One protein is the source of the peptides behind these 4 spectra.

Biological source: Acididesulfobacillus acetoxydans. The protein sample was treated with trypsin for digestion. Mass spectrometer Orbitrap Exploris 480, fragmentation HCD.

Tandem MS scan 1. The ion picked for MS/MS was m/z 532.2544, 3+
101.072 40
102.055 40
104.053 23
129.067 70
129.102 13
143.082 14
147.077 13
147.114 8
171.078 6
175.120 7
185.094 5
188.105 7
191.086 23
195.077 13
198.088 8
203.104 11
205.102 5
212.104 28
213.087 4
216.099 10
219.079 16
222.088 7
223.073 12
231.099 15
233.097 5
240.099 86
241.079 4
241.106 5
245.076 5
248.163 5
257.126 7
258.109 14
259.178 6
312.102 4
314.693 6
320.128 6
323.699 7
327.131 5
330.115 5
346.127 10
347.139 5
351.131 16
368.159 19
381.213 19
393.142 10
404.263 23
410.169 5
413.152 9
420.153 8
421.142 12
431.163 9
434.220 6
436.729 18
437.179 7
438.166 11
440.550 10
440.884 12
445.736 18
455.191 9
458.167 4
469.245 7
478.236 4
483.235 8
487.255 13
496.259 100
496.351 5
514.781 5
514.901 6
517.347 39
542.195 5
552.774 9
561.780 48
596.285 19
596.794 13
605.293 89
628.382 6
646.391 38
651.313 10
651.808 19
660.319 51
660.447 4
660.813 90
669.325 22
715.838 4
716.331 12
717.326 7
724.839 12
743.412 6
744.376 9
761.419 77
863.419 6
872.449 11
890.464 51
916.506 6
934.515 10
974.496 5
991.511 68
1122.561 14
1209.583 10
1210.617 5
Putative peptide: EQQSMTEDEIRTK (confidence 99%)
Fragment assignments:
mz,ion
147.11,y1+ +K
248.16,y2+ +T
404.26,y3+ +R
517.35,y4+ +I
259.18,y4++
646.39,y5+ +E
323.70,y5++
761.42,y6+ +D
381.21,y6++
890.46,y7+ +E
445.74,y7++
991.51,y8+ +T
496.26,y8++
1122.56,y9+ +M
561.78,y9++
1209.58,y10+ +S
605.29,y10++
669.33,y11++ +Q
258.11,b2+ +EQ
129.10,y1-H2O+
628.38,y5-H2O+
314.69,y5-H2O++
743.41,y6-H2O+
872.45,y7-H2O+
436.73,y7-H2O++
487.26,y8-H2O++
552.77,y9-H2O++
596.29,y10-H2O++
660.32,y11-H2O++
660.81,y11-NH3++
724.84,y12-NH3++
240.10,b2-H2O+
368.16,b3-H2O+
455.19,b4-H2O+
102.06,a1+
188.11,internal-QS-CO
191.09,internal-SM-CO
198.09,internal-QS-H2O
203.10,internal-TE-CO
205.10,internal-MT-CO
213.09,internal-TE-H2O
216.10,internal-QS
219.08,internal-SM
231.10,internal-TE
233.10,internal-MT
245.08,internal-ED
257.13,internal-QQ
320.13,internal-SMT
346.13,internal-TED
347.14,internal-QSM
101.07,imm(Q)
104.05,imm(M)

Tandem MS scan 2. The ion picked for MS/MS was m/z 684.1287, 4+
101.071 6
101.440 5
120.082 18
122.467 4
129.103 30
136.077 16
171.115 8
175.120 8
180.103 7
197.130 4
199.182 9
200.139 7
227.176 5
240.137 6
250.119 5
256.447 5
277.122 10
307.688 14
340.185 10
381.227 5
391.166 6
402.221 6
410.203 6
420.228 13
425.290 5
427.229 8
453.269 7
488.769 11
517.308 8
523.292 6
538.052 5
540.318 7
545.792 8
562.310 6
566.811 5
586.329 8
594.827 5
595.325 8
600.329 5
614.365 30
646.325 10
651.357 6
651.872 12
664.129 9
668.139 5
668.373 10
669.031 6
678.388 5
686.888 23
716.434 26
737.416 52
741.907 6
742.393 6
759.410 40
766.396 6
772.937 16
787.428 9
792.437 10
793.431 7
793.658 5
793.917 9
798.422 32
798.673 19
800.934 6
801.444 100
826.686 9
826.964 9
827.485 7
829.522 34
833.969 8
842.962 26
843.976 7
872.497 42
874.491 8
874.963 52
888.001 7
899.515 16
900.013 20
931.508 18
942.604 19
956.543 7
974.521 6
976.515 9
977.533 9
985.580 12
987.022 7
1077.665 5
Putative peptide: KYQPEIILM(ox)GATAIGRDVFPAVATR (confidence 99%)
Fragment assignments:
mz,ion
175.12,y1+ +R
517.31,y5+
614.37,y6+ +P
307.69,y6++
381.23,y7++ +F
594.83,y11++
686.89,y13++ +AI
737.42,y14++ +T
772.94,y15++ +A
801.44,y16++ +G
874.96,y17++ +M(ox)
931.51,y18++ +L
420.23,b3+ +KYQ
646.33,b5+ +PE
759.41,b6+ +I
872.50,b7+ +I
985.58,b8+ +L
566.81,b9++ +M(ox)
595.33,b10++ +G
987.02,b18++
586.33,y11-NH3++
678.39,y13-NH3++
792.44,y16-H2O++
842.96,y17-CH4SO++
402.22,b3-H2O+
742.39,b6-NH3+
793.43,b15-NH3++
199.18,internal-II-CO
227.18,internal-II
101.07,imm(Q)
120.08,imm(F)
136.08,imm(Y)
Another precursor seems to contribute: LGANAILGVSLAAAK (2+), giving b2+ 171.12, b6+ 540.32, y8+ 716.43, y9+ 829.52, y10+ 942.60

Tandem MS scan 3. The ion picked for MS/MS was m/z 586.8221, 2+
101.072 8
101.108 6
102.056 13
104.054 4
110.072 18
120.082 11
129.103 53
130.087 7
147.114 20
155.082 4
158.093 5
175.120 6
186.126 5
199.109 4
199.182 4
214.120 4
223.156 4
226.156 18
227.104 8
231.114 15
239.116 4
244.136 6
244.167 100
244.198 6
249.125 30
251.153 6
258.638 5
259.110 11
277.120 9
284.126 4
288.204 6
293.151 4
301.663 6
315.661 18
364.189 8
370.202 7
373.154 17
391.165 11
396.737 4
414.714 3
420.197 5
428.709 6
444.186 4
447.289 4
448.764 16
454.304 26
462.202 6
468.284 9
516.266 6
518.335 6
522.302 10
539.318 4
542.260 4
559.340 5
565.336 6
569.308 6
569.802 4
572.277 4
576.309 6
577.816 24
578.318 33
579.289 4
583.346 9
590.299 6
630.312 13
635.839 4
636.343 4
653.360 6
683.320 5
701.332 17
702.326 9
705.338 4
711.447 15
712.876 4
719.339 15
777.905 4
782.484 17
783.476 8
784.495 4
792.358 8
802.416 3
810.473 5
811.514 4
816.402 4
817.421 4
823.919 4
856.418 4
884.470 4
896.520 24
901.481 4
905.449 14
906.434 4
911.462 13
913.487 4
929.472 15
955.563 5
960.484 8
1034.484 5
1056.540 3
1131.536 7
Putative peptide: EFNAKEPLPK (confidence 99%)
Fragment assignments:
mz,ion
147.11,y1+ +K
244.17,y2+ +P
454.30,y4+ +PL
583.35,y5+ +E
711.45,y6+ +K
782.48,y7+ +A
896.52,y8+ +N
448.76,y8++
522.30,y9++ +F
277.12,b2+ +EF
391.17,b3+ +N
462.20,b4+ +A
590.30,b5+ +K
719.34,b6+ +E
816.40,b7+ +P
929.47,b8+ +L
129.10,y1-H2O+
130.09,y1-NH3+
226.16,y2-H2O+
565.34,y5-H2O+
259.11,b2-H2O+
373.15,b3-H2O+
444.19,b4-H2O+
572.28,b5-H2O+
701.33,b6-H2O+
911.46,b8-H2O+
102.06,a1+
249.13,a2+
901.48,a8+
577.82,prec-H2O++
578.32,prec-NH3++
199.11,internal-EP-CO
227.10,internal-EP
468.28,internal-KEPL
101.11,imm(K)
120.08,imm(F)

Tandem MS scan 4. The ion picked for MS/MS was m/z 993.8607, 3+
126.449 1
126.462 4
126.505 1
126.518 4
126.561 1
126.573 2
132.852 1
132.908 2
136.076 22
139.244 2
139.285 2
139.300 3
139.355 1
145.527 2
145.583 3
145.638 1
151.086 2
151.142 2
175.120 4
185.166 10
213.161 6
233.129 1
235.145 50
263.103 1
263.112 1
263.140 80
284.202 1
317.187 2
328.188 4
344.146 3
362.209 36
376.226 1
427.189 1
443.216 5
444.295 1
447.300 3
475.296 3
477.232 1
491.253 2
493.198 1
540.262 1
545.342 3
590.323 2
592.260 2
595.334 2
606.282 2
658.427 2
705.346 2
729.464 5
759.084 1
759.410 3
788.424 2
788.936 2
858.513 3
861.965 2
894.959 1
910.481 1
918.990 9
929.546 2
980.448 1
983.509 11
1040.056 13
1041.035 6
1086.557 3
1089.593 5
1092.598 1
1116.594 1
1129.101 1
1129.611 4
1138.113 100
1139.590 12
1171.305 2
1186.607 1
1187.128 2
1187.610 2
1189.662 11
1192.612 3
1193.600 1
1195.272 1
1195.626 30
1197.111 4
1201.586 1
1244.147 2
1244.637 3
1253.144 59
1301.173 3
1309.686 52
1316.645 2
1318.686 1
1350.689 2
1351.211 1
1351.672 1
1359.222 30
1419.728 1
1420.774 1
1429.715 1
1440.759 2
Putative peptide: VYVIDDPVLENFRTEPYAEAITGLVR (confidence 99%)
Fragment assignments:
mz,ion
175.12,y1+ +R
444.30,y4+ +GLV
545.34,y5+ +T
658.43,y6+ +I
729.46,y7+ +A
858.51,y8+ +E
929.55,y9+ +A
1092.60,y10+ +Y
1189.66,y11+ +P
595.33,y11++
788.42,y14++ +RTE
861.97,y15++ +F
918.99,y16++ +N
983.51,y17++ +E
1040.06,y18++ +L
1089.59,y19++ +V
1138.11,y20++ +P
1195.63,y21++ +D
1253.14,y22++ +D
1309.69,y23++ +I
1359.22,y24++ +V
1440.76,y25++ +Y
263.14,b2+ +VY
362.21,b3+ +V
475.30,b4+ +I
590.32,b5+ +D
705.35,b6+ +D
910.48,y16-NH3++
1129.10,y20-H2O++
1129.61,y20-NH3++
1186.61,y21-H2O++
1187.13,y21-NH3++
1244.15,y22-H2O++
1244.64,y22-NH3++
1301.17,y23-NH3++
1350.69,y24-NH3++
235.15,a2+
447.30,a4+
185.17,internal-VI-CO
213.16,internal-VI
328.19,internal-VID
344.15,internal-IDD
376.23,internal-YVI
443.22,internal-VIDD
491.25,internal-YVID
136.08,imm(Y)

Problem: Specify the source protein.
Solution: Electron transfer flavoprotein subunit alpha (DEACI_2542, A0A8S0WGG4).

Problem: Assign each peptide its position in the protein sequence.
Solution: EFNAKEPLPK (75-84), VYVIDDPVLENFRTEPYAEAITGLVR (166-191), KYQPEIILMGATAIGRDVFPAVATR (192-216), EQQSMTEDEIRTK (285-297).

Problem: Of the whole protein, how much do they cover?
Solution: Coverage 17% (74/439 residues).